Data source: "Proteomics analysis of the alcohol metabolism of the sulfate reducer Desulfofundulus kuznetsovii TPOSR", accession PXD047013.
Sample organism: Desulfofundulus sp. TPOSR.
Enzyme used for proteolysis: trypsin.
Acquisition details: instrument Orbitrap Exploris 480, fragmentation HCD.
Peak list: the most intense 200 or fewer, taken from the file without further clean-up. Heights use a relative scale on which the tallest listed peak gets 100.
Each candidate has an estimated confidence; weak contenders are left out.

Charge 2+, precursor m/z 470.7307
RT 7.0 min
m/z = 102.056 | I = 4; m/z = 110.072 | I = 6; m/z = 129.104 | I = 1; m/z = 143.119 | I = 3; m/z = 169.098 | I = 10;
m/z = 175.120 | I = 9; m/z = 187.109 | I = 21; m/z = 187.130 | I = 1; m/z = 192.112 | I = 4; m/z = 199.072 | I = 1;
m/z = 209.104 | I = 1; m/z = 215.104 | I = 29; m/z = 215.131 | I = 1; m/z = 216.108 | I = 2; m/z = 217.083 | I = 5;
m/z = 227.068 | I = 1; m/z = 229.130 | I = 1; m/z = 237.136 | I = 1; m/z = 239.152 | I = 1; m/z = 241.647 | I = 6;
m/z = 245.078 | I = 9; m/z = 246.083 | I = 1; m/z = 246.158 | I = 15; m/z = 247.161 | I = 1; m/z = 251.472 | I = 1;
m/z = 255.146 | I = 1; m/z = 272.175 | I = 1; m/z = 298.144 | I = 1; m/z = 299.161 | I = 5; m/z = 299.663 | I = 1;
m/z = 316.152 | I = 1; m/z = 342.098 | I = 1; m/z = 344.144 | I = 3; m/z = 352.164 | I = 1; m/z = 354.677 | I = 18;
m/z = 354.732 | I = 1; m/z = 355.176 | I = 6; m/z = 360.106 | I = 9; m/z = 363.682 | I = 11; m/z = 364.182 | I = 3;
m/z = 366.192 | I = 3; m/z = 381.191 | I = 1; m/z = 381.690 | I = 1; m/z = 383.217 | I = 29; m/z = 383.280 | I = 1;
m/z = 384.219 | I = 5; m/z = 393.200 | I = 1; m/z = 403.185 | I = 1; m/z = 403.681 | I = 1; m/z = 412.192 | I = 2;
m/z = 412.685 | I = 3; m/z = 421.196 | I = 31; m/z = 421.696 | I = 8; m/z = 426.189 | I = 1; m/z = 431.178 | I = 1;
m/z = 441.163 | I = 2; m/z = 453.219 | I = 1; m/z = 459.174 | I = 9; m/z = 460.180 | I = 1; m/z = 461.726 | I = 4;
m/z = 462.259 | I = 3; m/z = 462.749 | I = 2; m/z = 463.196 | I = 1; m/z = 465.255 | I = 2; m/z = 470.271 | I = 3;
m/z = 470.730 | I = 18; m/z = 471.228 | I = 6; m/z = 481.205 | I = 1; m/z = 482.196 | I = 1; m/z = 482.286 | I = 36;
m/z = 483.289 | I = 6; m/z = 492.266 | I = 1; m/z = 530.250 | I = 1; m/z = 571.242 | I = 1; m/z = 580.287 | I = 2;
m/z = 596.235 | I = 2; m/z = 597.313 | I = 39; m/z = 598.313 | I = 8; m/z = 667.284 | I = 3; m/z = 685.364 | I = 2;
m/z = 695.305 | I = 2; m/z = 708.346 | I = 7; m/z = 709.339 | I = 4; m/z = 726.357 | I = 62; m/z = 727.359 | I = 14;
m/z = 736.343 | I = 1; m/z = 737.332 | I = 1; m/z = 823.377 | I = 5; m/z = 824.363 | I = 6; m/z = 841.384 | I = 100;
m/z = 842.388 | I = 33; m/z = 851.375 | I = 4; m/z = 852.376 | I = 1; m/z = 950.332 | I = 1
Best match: VDEDVHAR
Posterior probability: 0.99
Monoisotopic mass: 939.4410 Da
Share of listed intensity explained: 90%
Bond coverage: 7 of 7
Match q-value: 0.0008
Neutral mass: 939.447 Da
Cleavage: one end was not made by the enzyme
Peak identities:
- imm. E, 102.056
- imm. H, 110.072
- y1, 175.120
- a2, 187.109
- int. HA, 209.104
- b2, 215.104
- b2 13C, 216.108
- int. DE-28, 217.083
- int. DE-18, 227.068
- y2-17, 229.130
- int. VH, 237.136
- y4^2, 241.647
- int. DE, 245.078
- int. DE 13C, 246.083
- y2, 246.158
- y2 13C, 247.161
- y5^2, 299.161
- y5^2 13C, 299.663
- a3, 316.152
- int. DED-18, 342.098
- b3, 344.144
- int. DVH, 352.164
- y6-18^2, 354.677
- y6-18^2 13C, 355.176
- int. DED, 360.106
- y6^2, 363.682
- y6^2 13C, 364.182
- y3-17, 366.192
- y3, 383.217
- y3 13C, 384.219
- y7-18^2, 412.192
- y7-17^2, 412.685
- y7^2, 421.196
- y7^2 13C, 421.696
- a4, 431.178
- b4-18, 441.163
- b4, 459.174
- b4 13C, 460.180
- parent-18^2, 461.726
- y4-17, 465.255
- parent^2, 470.730
- parent^2 13C, 471.228
- int. EDVH, 481.205
- y4, 482.286
- y4 13C, 483.289
- y5-17, 580.287
- y5, 597.313
- y5 13C, 598.313
- b6, 695.305
- y6-18, 708.346
- y6, 726.357
- y6 13C, 727.359
- y7-18, 823.377
- y7-17, 824.363
- y7, 841.384
- y7 13C, 842.388